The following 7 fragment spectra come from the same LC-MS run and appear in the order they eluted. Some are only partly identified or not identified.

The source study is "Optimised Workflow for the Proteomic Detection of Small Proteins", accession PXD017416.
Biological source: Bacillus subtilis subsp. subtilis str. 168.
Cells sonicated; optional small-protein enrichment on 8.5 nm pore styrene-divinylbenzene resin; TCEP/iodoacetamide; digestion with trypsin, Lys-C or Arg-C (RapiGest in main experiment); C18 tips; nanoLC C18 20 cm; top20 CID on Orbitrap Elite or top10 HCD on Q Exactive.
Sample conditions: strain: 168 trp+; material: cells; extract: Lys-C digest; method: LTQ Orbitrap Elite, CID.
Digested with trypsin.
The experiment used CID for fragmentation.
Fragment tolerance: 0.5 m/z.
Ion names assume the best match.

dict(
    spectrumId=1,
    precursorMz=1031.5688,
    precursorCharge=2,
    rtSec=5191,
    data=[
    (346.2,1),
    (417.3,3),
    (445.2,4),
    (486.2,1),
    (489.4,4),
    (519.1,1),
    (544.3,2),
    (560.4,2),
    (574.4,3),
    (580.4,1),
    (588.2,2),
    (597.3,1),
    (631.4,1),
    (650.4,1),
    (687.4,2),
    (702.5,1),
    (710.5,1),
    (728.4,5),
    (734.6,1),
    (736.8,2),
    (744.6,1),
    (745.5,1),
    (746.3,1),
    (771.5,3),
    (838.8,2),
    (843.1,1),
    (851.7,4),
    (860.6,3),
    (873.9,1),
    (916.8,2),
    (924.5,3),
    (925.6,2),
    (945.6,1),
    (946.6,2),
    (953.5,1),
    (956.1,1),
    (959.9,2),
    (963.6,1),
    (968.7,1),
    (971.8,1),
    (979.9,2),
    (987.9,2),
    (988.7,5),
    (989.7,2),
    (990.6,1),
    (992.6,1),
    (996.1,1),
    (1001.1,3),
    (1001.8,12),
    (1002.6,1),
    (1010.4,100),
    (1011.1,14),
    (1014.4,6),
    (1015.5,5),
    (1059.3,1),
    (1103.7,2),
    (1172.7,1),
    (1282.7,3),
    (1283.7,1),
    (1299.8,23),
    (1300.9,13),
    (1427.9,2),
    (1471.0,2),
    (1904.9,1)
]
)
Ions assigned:
m/z 1299.8: y(13)
m/z 1300.9: y(13) iso1
m/z 445.2: b(4)
m/z 574.4: b(5)-H2O
m/z 1282.7: y(13)-NH3
m/z 860.6: b(7)
m/z 417.3: a(4)
m/z 924.5: y(17)(2+)
m/z 1471.0: y(14)
m/z 744.6: y(7)
m/z 1283.7: y(13)-NH3 iso1
Putative peptide: TLETFK[+43.0058]PVNSGTLASLGRK
Match probability: 0.65
Other candidates: [+43.0058]-TLETFKPVNSGTLASLGRK, probability 0.25

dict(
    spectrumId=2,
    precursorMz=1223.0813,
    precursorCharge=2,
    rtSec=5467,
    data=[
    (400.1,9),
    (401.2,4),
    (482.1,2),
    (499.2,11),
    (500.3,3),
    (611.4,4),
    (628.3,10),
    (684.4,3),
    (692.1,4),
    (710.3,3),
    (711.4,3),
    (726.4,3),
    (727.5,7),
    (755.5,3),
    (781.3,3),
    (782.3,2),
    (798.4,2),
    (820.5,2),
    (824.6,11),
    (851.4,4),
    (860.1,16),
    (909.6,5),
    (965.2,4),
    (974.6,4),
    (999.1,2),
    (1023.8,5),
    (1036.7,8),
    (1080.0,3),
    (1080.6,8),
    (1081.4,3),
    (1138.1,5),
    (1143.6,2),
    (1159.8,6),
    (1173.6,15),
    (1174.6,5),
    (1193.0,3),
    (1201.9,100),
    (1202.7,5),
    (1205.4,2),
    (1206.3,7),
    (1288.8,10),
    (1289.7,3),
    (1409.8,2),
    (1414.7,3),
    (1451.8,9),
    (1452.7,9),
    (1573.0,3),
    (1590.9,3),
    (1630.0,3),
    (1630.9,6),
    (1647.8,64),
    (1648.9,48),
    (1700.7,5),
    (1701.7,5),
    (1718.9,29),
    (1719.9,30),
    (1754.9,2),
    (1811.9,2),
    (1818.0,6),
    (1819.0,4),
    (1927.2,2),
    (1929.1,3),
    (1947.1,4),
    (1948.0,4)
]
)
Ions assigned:
m/z 1647.8: y(15)
m/z 1648.9: y(15) iso1
m/z 1719.9: y(16) iso1
m/z 1718.9: y(16)
m/z 860.1: y(16)(2+)
m/z 1173.6: y(11)
m/z 824.6: y(15)(2+)
m/z 499.2: b(5)
m/z 1288.8: y(12)
m/z 628.3: b(6)
m/z 1451.8: y(13)
m/z 400.1: b(4)
m/z 1452.7: y(13) iso1
m/z 1036.7: y(10)
m/z 727.5: b(7)
m/z 1818.0: y(17)
m/z 1630.9: y(15)-NH3
m/z 909.6: y(17)(2+)
m/z 1700.7: y(16)-H2O
m/z 1174.6: y(11) iso1
m/z 1023.8: y(19)(2+)
m/z 1701.7: y(16)-H2O iso1
m/z 1947.1: y(18)
m/z 1948.0: y(18) iso1
m/z 1819.0: y(17) iso1
m/z 1630.0: y(15)-H2O
m/z 726.4: y(13)(2+)
m/z 1080.0: y(20)(2+)
m/z 1929.1: y(18)-H2O
m/z 1289.7: y(12) iso1
m/z 500.3: b(5) iso1
m/z 820.5: y(8)
m/z 798.4: b(8)
m/z 1409.8: b(13)
Putative peptide: [+43.0058]-GADLVEVAPVYDHSEQTANTASK
Match probability: 0.60

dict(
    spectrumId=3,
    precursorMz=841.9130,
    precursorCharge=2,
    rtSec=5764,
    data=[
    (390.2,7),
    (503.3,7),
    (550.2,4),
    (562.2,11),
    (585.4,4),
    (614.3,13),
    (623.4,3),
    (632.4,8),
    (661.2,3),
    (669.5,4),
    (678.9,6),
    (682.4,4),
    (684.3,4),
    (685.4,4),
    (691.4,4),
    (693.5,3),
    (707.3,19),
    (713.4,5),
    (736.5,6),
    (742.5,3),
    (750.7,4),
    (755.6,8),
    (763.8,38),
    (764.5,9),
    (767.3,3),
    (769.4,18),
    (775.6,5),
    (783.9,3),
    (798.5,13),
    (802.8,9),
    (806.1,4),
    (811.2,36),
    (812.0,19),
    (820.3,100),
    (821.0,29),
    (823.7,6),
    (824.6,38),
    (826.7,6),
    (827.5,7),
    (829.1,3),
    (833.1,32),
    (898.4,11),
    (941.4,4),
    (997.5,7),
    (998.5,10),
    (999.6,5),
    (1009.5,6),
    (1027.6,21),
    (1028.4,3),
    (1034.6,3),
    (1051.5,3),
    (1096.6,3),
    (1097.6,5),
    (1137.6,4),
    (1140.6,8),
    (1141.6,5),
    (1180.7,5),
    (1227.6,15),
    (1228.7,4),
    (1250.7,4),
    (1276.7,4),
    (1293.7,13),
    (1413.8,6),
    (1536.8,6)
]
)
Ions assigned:
m/z 763.8: y(13)(2+)
m/z 833.1: precursor-H2O(2+)
m/z 1027.6: y(8)
m/z 707.3: y(12)(2+)
m/z 769.4: y(6)
m/z 1227.6: y(10)
m/z 614.3: y(10)(2+) or y(5)-H2O
m/z 1293.7: b(11)
m/z 898.4: y(7)
m/z 562.2: y(9)-H2O(2+) or y(9)-NH3(2+)
m/z 632.4: y(5)
m/z 1140.6: y(9)
m/z 390.2: y(3)
m/z 503.3: y(4)
m/z 1536.8: b(13)
m/z 1009.5: y(8)-H2O
m/z 1413.8: y(12)
m/z 678.9: y(11)(2+)
m/z 1180.7: b(10)
m/z 1141.6: y(9) iso1
m/z 1228.7: y(10) iso1
m/z 1028.4: y(8) iso1
m/z 1051.5: b(9)
Putative peptide: [+43.0058]-LLGESLEEHEINEK
Match probability: 0.85
Calculated monoisotopic mass: 1681.8159 Da
Error: -2.6 ppm
Matched intensity: 40%
Residues the ladder does not order: N12-E13

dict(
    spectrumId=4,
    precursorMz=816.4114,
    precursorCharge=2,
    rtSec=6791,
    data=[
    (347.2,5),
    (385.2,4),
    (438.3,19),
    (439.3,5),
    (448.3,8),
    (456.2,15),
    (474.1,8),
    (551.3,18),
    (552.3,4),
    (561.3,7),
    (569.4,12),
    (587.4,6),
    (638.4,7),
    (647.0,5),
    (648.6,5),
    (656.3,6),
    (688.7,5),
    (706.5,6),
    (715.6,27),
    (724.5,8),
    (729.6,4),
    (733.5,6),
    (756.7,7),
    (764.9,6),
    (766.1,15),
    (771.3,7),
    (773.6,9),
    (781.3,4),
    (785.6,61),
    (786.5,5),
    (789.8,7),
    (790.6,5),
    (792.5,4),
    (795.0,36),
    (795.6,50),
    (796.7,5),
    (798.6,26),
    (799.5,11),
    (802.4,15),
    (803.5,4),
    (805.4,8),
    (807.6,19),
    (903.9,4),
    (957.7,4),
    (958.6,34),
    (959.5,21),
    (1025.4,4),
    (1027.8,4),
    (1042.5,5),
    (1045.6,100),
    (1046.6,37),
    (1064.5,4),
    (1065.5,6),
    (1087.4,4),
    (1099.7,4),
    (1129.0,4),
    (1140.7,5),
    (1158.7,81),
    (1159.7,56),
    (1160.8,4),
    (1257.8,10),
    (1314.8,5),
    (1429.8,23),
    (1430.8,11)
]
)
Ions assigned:
m/z 1045.6: y(9)
m/z 1158.7: y(10)
m/z 1159.7: y(10) iso1
m/z 1046.6: y(9) iso1
m/z 958.6: y(8)
m/z 715.6: y(13)(2+)
m/z 1429.8: y(13)
m/z 959.5: y(8) iso1
m/z 807.6: precursor-H2O(2+)
m/z 766.1: y(14)(2+)
m/z 456.2: b(5)-H2O
m/z 569.4: b(6)-H2O
m/z 1430.8: y(13) iso1
m/z 1257.8: y(11)
m/z 724.5: y(6)
m/z 448.3: y(4)
m/z 561.3: y(5)
m/z 587.4: b(6)
m/z 656.3: b(7)-H2O
m/z 1314.8: y(12)
m/z 1140.7: y(10)-H2O
Putative peptide: TTN[+0.9840]GVLSFSYLTAEK
Match probability: 0.99
Calculated monoisotopic mass: 1630.8090 Da
Error: -0.5 ppm
Matched intensity: 55%
Residues the ladder does not order: F8-S9, T12-K15

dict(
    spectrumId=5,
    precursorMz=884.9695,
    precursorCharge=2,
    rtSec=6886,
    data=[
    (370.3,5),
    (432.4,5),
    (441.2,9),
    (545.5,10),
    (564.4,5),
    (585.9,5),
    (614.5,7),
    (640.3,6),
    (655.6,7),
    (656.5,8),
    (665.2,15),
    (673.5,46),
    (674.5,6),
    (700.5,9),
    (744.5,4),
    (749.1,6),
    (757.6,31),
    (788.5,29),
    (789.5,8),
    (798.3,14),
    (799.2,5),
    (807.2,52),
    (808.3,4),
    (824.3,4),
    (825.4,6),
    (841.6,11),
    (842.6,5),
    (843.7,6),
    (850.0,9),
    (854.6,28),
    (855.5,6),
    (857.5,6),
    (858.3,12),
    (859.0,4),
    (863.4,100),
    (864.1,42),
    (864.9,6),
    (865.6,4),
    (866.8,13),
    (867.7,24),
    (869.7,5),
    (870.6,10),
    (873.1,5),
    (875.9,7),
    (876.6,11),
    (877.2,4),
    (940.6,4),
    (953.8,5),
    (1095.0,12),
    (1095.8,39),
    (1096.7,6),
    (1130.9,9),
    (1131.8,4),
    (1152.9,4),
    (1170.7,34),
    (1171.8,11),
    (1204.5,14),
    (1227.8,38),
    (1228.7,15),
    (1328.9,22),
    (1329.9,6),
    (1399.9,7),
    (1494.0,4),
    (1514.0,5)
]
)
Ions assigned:
m/z 807.2: y(14)(2+)
m/z 673.5: y(5)
m/z 1227.8: y(10)
m/z 1170.7: y(9)
m/z 757.6: y(13)(2+)
m/z 788.5: y(6)
m/z 854.6: a(8)
m/z 1328.9: y(11)
m/z 1228.7: y(10) iso1
m/z 665.2: y(11)(2+)
m/z 1171.8: y(9) iso1
m/z 545.5: y(4)
m/z 870.6: y(7)-NH3
m/z 700.5: y(12)(2+)
m/z 441.2: b(4)
m/z 789.5: y(6) iso1
m/z 1399.9: y(12)
m/z 614.5: y(10)(2+)
m/z 1329.9: y(11) iso1
m/z 674.5: y(5) iso1
m/z 1096.7: b(10)
m/z 432.4: y(3)
m/z 869.7: y(7)-H2O
m/z 1514.0: y(13)
m/z 585.9: y(9)(2+)
m/z 370.3: b(3)
m/z 865.6: b(8)-NH3
m/z 1494.0: b(13)
Putative peptide: [+43.0058]-IVNATGPWVDQLREK
Match probability: 0.85
Calculated monoisotopic mass: 1767.9268 Da
Error: -1.3 ppm
Matched intensity: 50%
Residues the ladder does not order: P7-V9, E14-K15

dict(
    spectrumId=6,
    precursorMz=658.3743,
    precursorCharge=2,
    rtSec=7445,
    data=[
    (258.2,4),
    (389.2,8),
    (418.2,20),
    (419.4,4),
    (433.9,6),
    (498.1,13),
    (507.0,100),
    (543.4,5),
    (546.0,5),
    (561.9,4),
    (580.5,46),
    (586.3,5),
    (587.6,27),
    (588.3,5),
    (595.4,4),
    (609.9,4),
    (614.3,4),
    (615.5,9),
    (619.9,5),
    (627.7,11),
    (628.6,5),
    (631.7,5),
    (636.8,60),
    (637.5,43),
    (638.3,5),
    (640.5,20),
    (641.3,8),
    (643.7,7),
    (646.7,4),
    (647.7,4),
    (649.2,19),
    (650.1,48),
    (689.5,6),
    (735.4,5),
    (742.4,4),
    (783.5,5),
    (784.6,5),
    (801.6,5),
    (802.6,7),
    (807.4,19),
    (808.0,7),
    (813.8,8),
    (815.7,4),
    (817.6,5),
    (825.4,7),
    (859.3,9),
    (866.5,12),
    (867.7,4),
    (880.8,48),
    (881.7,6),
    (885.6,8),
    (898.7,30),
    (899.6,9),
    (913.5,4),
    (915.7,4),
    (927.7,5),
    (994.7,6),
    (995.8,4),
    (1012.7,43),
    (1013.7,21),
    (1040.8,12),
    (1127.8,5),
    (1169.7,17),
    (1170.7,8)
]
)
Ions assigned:
m/z 507.0: y(9)(2+)
m/z 580.5: y(10)(2+)
m/z 1012.7: y(9)
m/z 898.7: b(7)
m/z 1013.7: y(9) iso1
m/z 418.2: y(4)
m/z 649.2: precursor-H2O(2+)
m/z 1169.7: b(10)
m/z 498.1: y(9)-H2O(2+)
m/z 1040.8: b(9)
m/z 627.7: b(5)
m/z 899.6: b(7) iso1
m/z 1170.7: b(10) iso1
m/z 802.6: y(7)
m/z 689.5: y(6)
m/z 994.7: y(9)-H2O
m/z 783.5: b(6)
m/z 628.6: b(5) iso1
m/z 915.7: y(8)
m/z 995.8: y(9)-H2O iso1
m/z 419.4: y(4) iso1
Putative peptide: [+43.0058]-LFPLIRDAAEK
Match probability: 0.85
Calculated monoisotopic mass: 1314.7296 Da
Error: +3.4 ppm
Matched intensity: 45%
Residues the ladder does not order: none

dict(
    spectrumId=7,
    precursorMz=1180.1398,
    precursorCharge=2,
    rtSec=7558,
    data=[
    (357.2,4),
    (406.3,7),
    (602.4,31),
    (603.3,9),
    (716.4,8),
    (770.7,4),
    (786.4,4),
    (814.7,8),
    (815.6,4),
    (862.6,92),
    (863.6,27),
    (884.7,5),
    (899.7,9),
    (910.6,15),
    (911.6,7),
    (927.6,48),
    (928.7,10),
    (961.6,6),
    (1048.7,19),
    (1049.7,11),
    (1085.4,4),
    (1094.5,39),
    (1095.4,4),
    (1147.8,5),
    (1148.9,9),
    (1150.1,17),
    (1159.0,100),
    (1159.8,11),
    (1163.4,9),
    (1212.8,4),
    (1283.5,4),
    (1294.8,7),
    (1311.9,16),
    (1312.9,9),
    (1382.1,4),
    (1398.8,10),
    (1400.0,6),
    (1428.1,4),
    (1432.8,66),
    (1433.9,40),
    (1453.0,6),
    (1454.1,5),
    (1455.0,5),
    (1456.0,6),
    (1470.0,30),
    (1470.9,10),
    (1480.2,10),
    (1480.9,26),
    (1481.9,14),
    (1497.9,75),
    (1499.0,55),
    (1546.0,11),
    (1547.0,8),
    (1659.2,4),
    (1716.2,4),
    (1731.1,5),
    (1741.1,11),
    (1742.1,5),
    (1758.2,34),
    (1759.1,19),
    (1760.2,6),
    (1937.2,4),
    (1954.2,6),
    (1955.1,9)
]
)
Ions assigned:
m/z 862.6: y(7)
m/z 1497.9: b(14)
m/z 1432.8: y(13)
m/z 1499.0: b(14) iso1
m/z 927.6: b(8)
m/z 1433.9: y(13) iso1
m/z 1094.5: y(20)(2+)
m/z 1758.2: b(16)
m/z 602.4: y(5)
m/z 1470.0: a(14)
m/z 863.6: y(7) iso1
m/z 1480.9: b(14)-NH3
m/z 1759.1: b(16) iso1
m/z 1048.7: y(9)
m/z 1311.9: b(12)
m/z 910.6: b(8)-NH3
m/z 1481.9: b(14)-NH3 iso1
m/z 1741.1: b(16)-NH3
m/z 1049.7: y(9) iso1
m/z 1546.0: y(14)
m/z 1398.8: b(13)
m/z 928.7: b(8) iso1
m/z 899.7: a(8)
m/z 1955.1: b(18) iso1
m/z 1312.9: b(12) iso1
m/z 603.3: y(5) iso1
m/z 814.7: b(7)
m/z 1547.0: y(14) iso1
m/z 406.3: y(3)
m/z 1294.8: b(12)-NH3
m/z 911.6: b(8)-NH3 iso1
m/z 1954.2: b(18)
m/z 961.6: y(8)
m/z 1400.0: b(13) iso1
m/z 1147.8: y(10)
m/z 786.4: a(7)
m/z 1937.2: b(18)-NH3
m/z 1212.8: b(11)
m/z 815.6: b(7) iso1
Putative peptide: [+43.0058]-ETGRLTLLPSTVSVPYPVC[+57.0215]VK
Match probability: 0.85
Calculated monoisotopic mass: 2358.2617 Da
Error: +1.4 ppm
Matched intensity: 76%
Residues the ladder does not order: T2-L7, P9-T11, P15-Y16, P17-V18, C19-K21